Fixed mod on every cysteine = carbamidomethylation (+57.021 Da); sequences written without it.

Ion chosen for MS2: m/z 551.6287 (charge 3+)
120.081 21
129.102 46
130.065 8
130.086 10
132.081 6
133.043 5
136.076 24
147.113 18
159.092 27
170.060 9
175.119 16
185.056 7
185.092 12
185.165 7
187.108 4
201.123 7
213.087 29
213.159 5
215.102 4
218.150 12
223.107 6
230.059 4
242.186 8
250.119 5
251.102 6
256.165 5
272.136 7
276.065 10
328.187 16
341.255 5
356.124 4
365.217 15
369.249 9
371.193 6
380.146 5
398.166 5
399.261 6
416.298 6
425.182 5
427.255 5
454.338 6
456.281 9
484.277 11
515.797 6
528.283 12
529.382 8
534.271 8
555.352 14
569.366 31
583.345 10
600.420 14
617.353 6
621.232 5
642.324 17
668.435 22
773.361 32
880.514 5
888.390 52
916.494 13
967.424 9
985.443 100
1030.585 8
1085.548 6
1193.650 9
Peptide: IKLVDVPDMNYFAK
Chance of being right: 99%
Modified residues: none | Chemical formula: C77H121N17O21S | Error: -0.1 ppm | Explained intensity: 67% | Backbone bonds with an ion: 11 of 13 | Protein: Long-chain-fatty-acid--CoA ligase (NEMVEDRAFT_v1g239941, A7RQC0) | Protein positions: 446-459 | Species: Nematostella vectensis
Marked peaks:
- 120.081: imm(F)
- 129.102: y1-18
- 130.086: y1-17
- 136.076: imm(Y)
- 147.113: y1
- 185.092: internal-PD-28
- 185.165: internal-LV-28
- 187.108: internal-VD-28
- 201.123: y2-17
- 213.087: internal-PD
- 213.159: internal-LV
- 215.102: internal-VD
- 218.150: y2
- 242.186: b2
- 328.187: internal-LVD
- 341.255: internal-KLV
- 365.217: y3
- 425.182: internal-NYF
- 427.255: internal-LVDV
- 454.338: b4
- 456.281: internal-KLVD
- 528.283: y4
- 569.366: b5
- 621.232: internal-PDMNY
- 642.324: y5
- 668.435: b6
- 773.361: y6
- 880.514: b8
- 888.390: y7
- 967.424: y8-18
- 985.443: y8

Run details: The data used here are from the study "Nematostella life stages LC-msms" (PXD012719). Sampled organism(s): Nematostella vectensis. Digestion enzyme: trypsin. The spectra were recorded on Q Exactive. The peak lists were processed by MaxQuant, which moves fragments of known charge to their 1+ m/z.